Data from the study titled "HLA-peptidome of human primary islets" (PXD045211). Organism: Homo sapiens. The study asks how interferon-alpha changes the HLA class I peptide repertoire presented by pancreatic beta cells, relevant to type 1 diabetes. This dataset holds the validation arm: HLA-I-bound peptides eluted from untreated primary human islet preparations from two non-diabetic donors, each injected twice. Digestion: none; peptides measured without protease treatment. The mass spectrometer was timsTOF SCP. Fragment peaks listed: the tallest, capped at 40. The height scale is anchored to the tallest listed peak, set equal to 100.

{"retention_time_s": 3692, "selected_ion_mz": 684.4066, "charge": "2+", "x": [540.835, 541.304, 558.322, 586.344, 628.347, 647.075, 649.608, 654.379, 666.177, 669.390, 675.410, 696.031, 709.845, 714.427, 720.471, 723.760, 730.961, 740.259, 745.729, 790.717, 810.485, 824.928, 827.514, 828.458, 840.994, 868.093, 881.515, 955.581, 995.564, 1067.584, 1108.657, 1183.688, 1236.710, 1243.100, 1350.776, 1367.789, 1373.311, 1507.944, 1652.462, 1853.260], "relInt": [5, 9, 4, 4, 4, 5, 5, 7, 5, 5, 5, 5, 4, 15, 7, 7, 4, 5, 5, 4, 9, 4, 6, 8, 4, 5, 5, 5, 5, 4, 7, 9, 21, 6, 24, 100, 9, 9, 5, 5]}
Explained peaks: 558.32 y5, 714.43 y6 +R, 827.51 y7 +I, 955.58 y8 +Q, 1183.69 y10 +LD, 541.30 b5, 654.38 b6 +I, 810.49 b7 +R, 995.56 b9 +QG, 1108.66 b10 +I, 1236.71 b11 +Q, 675.41 precursor-H2O 2+, 1367.79 precursor
Top hit: ALLDQIRQGIQL [high, 99%]
Modifications: none
Chemical formula: C60H106N18O18
Monoisotopic mass: 1366.7932 Da
Precursor mass error: +3.9 ppm
Backbone bonds with an ion: 8 of 11
Order not fixed by the main ion series: A1-L2, L3-D4, Q8-G9